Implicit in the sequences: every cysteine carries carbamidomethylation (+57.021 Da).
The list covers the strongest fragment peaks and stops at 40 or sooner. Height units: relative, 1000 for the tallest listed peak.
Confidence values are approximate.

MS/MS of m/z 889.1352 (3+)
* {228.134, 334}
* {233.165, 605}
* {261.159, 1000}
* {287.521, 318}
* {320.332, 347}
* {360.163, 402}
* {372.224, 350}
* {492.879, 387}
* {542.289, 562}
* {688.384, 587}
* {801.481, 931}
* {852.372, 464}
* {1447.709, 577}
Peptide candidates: {"LFVSSGTLSVNIDGSCQVLAEEVLK": "60%", "other": "40%"}
Precursor neutral mass: 2664.384 Da
Ion assignments:
228.134 → int. NI
233.165 → a2
261.159 → b2
688.384 → y6
801.481 → y7
1447.709 → y13

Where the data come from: Enzymatic digestion was performed using trypsin. Fragment ions were generated by HCD.